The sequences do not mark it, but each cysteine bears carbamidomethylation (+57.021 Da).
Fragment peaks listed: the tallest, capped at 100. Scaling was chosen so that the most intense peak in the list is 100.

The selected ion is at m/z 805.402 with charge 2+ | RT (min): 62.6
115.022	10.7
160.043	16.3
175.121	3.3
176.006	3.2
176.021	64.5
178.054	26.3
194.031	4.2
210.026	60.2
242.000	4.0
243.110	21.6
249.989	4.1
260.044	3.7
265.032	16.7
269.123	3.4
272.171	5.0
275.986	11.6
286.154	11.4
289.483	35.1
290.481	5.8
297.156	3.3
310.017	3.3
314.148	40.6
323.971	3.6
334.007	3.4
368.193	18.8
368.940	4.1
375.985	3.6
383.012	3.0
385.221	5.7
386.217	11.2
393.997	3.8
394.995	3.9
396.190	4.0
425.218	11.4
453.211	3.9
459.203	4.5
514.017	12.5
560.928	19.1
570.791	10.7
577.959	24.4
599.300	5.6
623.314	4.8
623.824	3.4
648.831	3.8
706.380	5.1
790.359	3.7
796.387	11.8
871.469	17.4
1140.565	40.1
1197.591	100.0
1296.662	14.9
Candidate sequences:
#1 AGNAVGPGDAETAINPR - 99%
Formula: C66H108N22O25; Matched intensity: 41%; Cleavages seen: 8 of 16; Precursor neutral mass: 1608.789 Da; Residues the ladder does not order: A1-N3, P7-D9, A10-I14
Explained peaks:
- 175.121: y1
- 272.171: y2
- 386.217: y3
- 871.469: y8
- 1140.565: y11
- 570.791: y11^2+
- 1197.591: y12
- 599.300: y12^2+
- 1296.662: y13
- 648.831: y13^2+
- 243.110: b3
- 314.148: b4
- 396.190: b5-NH3
- 453.211: b6-NH3
- 286.154: a4

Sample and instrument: For digestion, trypsin was used. The peptides were measured on Q Exactive.